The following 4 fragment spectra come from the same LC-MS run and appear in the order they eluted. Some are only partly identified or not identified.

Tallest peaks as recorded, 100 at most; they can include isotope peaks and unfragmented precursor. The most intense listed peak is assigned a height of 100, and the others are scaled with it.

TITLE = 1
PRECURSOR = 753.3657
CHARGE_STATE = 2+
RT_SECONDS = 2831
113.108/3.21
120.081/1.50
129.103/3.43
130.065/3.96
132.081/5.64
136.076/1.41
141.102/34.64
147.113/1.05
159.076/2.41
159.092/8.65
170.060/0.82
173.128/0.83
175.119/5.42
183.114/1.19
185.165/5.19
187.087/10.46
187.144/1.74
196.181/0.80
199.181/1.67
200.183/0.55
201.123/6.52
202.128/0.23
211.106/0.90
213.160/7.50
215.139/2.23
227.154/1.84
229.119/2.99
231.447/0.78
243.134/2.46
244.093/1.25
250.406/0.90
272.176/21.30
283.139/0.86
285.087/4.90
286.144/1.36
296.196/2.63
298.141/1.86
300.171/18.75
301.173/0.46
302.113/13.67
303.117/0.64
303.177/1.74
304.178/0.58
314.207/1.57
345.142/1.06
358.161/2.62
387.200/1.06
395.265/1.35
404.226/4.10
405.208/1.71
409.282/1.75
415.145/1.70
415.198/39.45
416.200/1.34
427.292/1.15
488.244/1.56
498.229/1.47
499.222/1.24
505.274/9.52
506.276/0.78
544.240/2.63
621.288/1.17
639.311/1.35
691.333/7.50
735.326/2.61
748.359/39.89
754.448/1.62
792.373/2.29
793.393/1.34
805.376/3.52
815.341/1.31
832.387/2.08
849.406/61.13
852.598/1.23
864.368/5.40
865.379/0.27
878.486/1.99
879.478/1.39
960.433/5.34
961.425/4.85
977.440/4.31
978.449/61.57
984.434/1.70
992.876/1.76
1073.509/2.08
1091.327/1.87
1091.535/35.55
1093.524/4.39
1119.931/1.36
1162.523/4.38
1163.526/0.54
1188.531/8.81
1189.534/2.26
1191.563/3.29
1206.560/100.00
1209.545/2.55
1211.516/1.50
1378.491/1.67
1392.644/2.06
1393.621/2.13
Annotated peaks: TG internal at 159.08; immonium W at 159.09; y1 at 175.12; DL-CO internal at 201.12; DL-CO internal isotope at 202.13; LE-CO internal at 215.14; DL internal at 229.12; LE internal at 243.13; GE(+57.02) internal at 244.09; a2 at 272.18; b2 at 300.17; b2 isotope at 301.17; WD internal at 302.11; WD internal isotope at 303.12; y2 at 303.18; y2 isotope at 304.18; TGE(+57.02) internal at 345.14; DLE internal at 358.16; a3 at 387.20; y3 at 404.23; b3 at 415.20; b3 isotope at 416.20; y4-NH3 at 488.24; y4 at 505.27; y4 isotope at 506.28; WDLE internal at 544.24; b5-H2O at 639.31; y5 at 691.33; y6 at 748.36; y7-NH3 at 832.39; y7 at 849.41; y8-H2O at 960.43; y8 at 978.45; y9 at 1091.54; y10 at 1206.56; y11 at 1392.64
Ranking:
* LWDLETGE(+57.02)TTQR	fairly confident
Modifications: carbamidomethylation on E8
Theoretical neutral mass: 1504.7158 Da
Precursor mass error: +0.7 ppm
Bond coverage: 11 of 11
Protein's organism: Candida albicans
Measured neutral mass: 1504.717 Da
Order not fixed by the main ion series: none

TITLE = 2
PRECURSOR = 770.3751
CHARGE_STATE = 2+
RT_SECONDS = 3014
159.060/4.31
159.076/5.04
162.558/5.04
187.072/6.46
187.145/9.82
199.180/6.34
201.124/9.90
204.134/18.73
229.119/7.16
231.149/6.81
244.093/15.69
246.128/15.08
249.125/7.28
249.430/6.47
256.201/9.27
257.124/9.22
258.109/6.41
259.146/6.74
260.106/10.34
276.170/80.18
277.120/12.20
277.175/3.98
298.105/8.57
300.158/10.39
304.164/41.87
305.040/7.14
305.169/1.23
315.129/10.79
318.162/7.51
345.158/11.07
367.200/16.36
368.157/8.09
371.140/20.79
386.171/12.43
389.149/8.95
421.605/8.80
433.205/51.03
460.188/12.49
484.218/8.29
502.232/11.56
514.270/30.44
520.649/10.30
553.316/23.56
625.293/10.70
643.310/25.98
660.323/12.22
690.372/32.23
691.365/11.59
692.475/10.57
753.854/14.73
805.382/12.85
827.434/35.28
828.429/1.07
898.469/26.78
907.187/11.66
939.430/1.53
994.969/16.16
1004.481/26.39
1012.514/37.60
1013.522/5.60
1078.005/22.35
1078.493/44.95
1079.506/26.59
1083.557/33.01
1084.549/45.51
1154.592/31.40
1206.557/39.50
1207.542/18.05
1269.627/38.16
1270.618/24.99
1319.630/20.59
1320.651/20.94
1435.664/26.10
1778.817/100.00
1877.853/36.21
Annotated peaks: -
Ranking: no peptide assigned
Measured neutral mass: 1538.736 Da

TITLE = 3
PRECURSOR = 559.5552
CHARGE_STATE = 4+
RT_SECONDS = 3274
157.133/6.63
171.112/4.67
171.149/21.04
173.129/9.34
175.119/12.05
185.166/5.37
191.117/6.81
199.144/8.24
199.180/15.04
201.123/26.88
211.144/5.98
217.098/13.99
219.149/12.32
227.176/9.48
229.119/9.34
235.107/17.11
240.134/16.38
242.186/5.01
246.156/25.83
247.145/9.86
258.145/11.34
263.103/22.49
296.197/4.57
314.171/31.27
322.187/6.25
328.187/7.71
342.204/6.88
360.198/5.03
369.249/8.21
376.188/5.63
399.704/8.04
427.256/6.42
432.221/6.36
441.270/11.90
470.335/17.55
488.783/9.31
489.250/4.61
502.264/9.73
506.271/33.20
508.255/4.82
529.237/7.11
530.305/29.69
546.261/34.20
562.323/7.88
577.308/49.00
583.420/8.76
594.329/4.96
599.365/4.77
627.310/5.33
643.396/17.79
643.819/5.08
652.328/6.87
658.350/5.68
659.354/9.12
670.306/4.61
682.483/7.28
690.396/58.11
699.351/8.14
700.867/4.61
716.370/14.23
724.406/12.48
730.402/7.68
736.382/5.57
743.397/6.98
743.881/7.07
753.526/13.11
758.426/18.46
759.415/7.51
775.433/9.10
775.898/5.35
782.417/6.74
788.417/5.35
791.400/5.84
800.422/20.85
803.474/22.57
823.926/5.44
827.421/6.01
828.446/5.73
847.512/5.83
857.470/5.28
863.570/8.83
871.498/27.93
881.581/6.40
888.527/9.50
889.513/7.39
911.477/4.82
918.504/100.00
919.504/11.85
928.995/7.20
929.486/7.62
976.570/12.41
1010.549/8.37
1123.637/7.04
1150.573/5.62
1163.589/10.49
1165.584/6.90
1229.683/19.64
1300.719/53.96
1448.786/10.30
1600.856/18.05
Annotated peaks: y1 at 175.12; y2 at 246.16; y4 at 432.22; b8^2 at 502.26; y5-NH3 at 529.24; y5 at 546.26; y6 at 659.35; y7-NH3 at 699.35; y7 at 716.37; b12^2 at 724.41; b17-NH3^2 at 929.00; b10 at 1229.68; b11 at 1300.72; y15-H2O at 1600.86
Ranking:
* IC(+57.02)KVDHHILLAFAGLNADAR selected as M+1	confident
Modifications: carbamidomethylation on C2
Theoretical neutral mass: 2233.1790 Da
Bond coverage: 10 of 19
Protein's organism: Candida albicans
Measured neutral mass: 2234.192 Da (M+1 peak)
Order not fixed by the main ion series: I1-I8, A17-D18

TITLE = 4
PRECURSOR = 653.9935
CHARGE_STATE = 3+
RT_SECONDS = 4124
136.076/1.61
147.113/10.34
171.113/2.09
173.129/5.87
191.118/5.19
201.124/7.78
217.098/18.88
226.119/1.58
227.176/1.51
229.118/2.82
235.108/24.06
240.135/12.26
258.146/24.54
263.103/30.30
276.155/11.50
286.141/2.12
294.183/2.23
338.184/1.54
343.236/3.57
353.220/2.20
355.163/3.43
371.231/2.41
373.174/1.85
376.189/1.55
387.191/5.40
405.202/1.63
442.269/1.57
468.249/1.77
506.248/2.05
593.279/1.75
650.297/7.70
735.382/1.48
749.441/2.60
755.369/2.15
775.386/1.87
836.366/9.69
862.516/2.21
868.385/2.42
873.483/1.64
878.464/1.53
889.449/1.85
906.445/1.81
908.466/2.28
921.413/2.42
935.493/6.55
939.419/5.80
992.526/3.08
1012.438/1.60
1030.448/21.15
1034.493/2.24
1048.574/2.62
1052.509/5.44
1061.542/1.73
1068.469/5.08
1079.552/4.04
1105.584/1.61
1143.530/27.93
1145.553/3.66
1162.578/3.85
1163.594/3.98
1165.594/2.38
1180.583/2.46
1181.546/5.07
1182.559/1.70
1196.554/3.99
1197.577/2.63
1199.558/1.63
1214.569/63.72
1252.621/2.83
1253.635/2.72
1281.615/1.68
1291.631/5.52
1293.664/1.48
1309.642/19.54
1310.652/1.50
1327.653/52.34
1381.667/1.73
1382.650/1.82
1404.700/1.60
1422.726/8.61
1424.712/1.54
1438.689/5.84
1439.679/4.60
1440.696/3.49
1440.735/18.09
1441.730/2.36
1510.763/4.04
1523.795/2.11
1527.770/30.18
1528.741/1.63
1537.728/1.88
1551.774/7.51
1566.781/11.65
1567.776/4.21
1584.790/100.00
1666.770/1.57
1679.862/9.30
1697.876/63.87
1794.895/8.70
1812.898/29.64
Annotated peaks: y1 at 147.11; LG internal at 171.11; SL-CO internal at 173.13; SL internal at 201.12; LL internal at 227.18; DL internal at 229.12; a2 at 235.11; y2-H2O at 258.15; b2 at 263.10; y2 at 276.16; DLG internal at 286.14; LGSL internal at 371.23; DLGS internal at 373.17; b3 at 376.19; y3-H2O at 387.19; y3 at 405.20; y4 at 506.25; y5 at 593.28; y6 at 650.30; y8 at 836.37; y9-H2O at 1012.44; y9 at 1030.45; y10 at 1143.53; y11-H2O at 1196.55; y11 at 1214.57; y12-H2O at 1309.64; y12-H2O isotope at 1310.65; y12 at 1327.65; y13-H2O at 1422.73; y13 at 1440.74; y13 isotope at 1441.73; y14 at 1527.77; y15-H2O at 1566.78; y15-H2O isotope at 1567.78; y15 at 1584.79; y16-H2O at 1679.86; y16 at 1697.88; y17-H2O at 1794.90; y17 at 1812.90
Ranking:
* FDLGSLLALH(+57.02)GEGSTEEK	leaning
* FDLGSLLALHGE(+57.02)GSTEEK	doubtful
The peaks do not settle the modification site.
Measured neutral mass: 1958.959 Da

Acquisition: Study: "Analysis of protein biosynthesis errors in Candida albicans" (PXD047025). The sample was sourced from Candida albicans. Conditions of this sample: strain: T0; genotype: wild type; material: cells; medium: YPD; time: exponential phase (OD 1.0-1.5). The protein sample was treated with trypsin for digestion. Measurements were performed with Q Exactive as the instrument.